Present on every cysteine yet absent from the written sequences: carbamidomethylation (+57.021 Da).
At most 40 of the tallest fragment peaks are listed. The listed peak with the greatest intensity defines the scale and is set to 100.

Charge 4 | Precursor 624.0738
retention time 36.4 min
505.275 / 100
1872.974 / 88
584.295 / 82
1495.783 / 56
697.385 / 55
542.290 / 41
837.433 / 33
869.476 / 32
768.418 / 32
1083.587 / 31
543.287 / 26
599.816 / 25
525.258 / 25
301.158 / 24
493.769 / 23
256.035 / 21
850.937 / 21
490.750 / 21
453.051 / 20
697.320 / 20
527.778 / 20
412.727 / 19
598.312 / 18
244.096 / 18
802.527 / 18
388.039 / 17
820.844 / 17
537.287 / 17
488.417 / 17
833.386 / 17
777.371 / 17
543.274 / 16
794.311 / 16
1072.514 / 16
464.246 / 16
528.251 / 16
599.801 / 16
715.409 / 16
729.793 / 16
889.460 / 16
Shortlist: {"FLHWLATEGQINPPDEKEAVAK": "90%"}
PTMs: none; Calculated mass: 2492.2700 Da; Precursor mass error: -1.6 ppm; Intensity explained: 35%; Bond coverage: 8 of 21; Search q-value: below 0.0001; Protein match: Xaa-pro aminopeptidase (CCNA_01593, A0A0H3C8H0); Measured neutral mass: 2492.266 Da
Fragment assignments: 490.750 is b8-18^2, 493.769 is y9^2, 542.290 is y10^2, 584.295 is b4, 697.385 is b5, 768.418 is b6, 869.476 is b7, 889.460 is y8, 1083.587 is y10, 1495.783 is y14

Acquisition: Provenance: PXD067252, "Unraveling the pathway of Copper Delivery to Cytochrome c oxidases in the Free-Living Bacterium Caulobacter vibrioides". Taxon: Caulobacter vibrioides NA1000. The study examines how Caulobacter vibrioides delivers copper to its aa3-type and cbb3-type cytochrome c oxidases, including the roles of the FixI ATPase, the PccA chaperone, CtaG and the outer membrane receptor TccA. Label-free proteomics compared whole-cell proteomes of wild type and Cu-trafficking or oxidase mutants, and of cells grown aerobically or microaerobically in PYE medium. Recorded for this sample: strain: NA1000; material: whole cells. The enzyme used for digestion was trypsin. Spectra from timsTOF Pro.